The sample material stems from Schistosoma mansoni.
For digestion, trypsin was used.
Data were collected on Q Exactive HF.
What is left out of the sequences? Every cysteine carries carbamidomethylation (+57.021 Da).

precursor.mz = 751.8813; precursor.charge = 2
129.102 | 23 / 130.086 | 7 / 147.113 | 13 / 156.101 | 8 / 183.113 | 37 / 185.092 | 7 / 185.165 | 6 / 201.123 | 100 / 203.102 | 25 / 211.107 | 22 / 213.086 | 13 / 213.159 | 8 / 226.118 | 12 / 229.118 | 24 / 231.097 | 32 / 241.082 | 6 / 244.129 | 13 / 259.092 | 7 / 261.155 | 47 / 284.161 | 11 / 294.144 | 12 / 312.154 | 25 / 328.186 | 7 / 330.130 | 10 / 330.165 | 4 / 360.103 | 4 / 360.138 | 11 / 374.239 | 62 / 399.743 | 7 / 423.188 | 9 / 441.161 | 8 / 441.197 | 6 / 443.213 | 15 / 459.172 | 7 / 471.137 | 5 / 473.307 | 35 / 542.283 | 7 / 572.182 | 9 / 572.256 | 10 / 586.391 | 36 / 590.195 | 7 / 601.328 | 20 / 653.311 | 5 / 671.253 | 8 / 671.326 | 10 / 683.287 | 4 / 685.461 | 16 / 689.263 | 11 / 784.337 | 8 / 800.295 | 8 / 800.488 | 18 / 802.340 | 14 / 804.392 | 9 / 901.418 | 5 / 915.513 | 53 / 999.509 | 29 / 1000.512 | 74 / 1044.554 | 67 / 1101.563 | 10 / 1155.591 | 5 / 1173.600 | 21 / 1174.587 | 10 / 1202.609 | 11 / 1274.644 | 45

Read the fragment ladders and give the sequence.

Charge 2+ and m/z 751.8813 put the neutral mass of the precursor at 1501.748 Da.

y fragments, read from the C-terminus, starting with one water and one proton (19.018):
y1 147.113: +128.095 = K
y2 261.155: +114.042 = N
y3 374.239: +113.084 = L/I
y4 473.307: +99.068 = V
y5 586.391: +113.084 = L/I
y6 685.461: +99.070 = V
y7 800.488: +115.027 = D
y8 915.513: +115.025 = D
y9 1044.554: +129.041 = E
y10 1173.600: +129.046 = E
y11 1274.644: +101.044 = T
Whole peptide (MH+) minus the last y ion: 228.11 = tentatively D + L/I, or E + V, or M + P, order unknown

Reading the b ions from the N-terminus, with a proton (1.007) as the start:
b2 229.118: +228.111 = tentatively D + L/I, or E + V, or M + P, order unknown
b3 330.165: +101.047 = T

What the steps support is <gap 228.111>TEEDDVLVLNK; they leave the rest open. Any L could be I.

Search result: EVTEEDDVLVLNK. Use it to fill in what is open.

228.111: EV, 228.111 by calculation
Peptide mass: 1501.751 Da (calculated).

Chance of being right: 99%
Explained peaks:
* 201.123 = a(2)
* 1044.554 = y(9)
* 374.239 = y(3)
* 915.513 = y(8)
* 261.155 = y(2)
* 1274.644 = y(11)
* 586.391 = y(5)
* 473.307 = y(4)
* 231.097 = internal-TE
* 312.154 = b(3)-H2O
* 203.102 = internal-TE-CO
* 229.118 = b(2)
* 129.102 = y(1)-H2O
* 211.107 = b(2)-H2O
* 1173.600 = y(10)
* 800.488 = y(7)
* 685.461 = y(6)
* 443.213 = internal-DDVL
* 213.086 = internal-TE-H2O
* 147.113 = y(1)
* 244.129 = y(2)-NH3
* 360.138 = internal-TEE
* 330.130 = internal-DDV
* 213.159 = internal-VL
* 800.295 = b(7)-H2O
* 259.092 = internal-EE
* 130.086 = y(1)-NH3
* 459.172 = internal-EDDV
* 328.186 = internal-DVL
* 441.197 = b(4)-H2O
* 241.082 = internal-EE-H2O
* 185.165 = internal-VL-CO
* 1155.591 = y(10)-H2O
* 360.103 = internal-EDD
* 330.165 = b(3)